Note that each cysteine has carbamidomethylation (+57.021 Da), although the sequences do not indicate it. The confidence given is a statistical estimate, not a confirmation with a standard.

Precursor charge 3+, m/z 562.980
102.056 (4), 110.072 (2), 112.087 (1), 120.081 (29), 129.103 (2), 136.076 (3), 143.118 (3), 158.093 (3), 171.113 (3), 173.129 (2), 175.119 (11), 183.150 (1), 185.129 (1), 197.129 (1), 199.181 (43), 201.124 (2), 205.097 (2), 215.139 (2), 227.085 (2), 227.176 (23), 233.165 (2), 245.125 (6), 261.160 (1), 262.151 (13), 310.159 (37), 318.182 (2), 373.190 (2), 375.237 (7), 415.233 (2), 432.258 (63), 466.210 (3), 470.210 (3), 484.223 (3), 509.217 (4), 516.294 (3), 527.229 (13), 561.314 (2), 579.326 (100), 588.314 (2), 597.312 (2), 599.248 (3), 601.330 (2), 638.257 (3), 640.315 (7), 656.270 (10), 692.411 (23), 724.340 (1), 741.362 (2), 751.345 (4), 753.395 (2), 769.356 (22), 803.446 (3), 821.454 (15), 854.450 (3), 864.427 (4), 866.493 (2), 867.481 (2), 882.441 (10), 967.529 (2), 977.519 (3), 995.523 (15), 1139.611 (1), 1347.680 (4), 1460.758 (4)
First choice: LIIGDK(bio)EIFGISR, 0.90
Calculated mass: 1685.9175 Da | Intensity explained: 79% | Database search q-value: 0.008 | Protein's organism: Escherichia coli | Precursor neutral mass: 1685.918 Da | Order not shown by the fragments: G4-D5
Marked peaks: 175.119 is y1 +R, 262.151 is y2 +S, 375.237 is y3 +I, 432.258 is y4 +G, 579.326 is y5 +F, 692.411 is y6 +I, 821.454 is y7 +E, 588.314 is y8++ +K(bio), 1347.680 is y10 +GD, 1460.758 is y11 +I, 227.176 is b2 +LI, 995.523 is b7, 158.093 is y1-NH3, 245.125 is y2-NH3, 415.233 is y4-NH3, 561.314 is y5-H2O, 803.446 is y7-H2O, 977.519 is b7-H2O, 199.181 is a2, 967.529 is a7, 143.118 is int(IG-CO), 171.113 is int(IG), 173.129 is int(IS-CO), 201.124 is int(IS), 205.097 is int(FG), 233.165 is int(IF-CO), 261.160 is int(IF), 318.182 is int(IFG), 466.210 is int(K(bio)E-H2O), 470.210 is int(DK(bio)), 484.223 is int(K(bio)E), 527.229 is int(GDK(bio)), 597.312 is int(K(bio)EI), 599.248 is int(DK(bio)E), 640.315 is int(IGDK(bio)), 656.270 is int(GDK(bio)E), 102.056 is imm(E), 112.087 is imm(R-NH3), 120.081 is imm(F)

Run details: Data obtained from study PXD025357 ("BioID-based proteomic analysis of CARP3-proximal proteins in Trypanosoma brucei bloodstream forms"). Sample organism: Trypanosoma brucei. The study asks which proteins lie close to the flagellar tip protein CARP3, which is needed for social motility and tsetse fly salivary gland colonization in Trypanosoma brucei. The sample: material: cells; time: bloodstream form. The enzyme used for digestion was trypsin. Analysis was carried out on Q Exactive. The software merged each recognised isotope cluster into one peak at charge 1.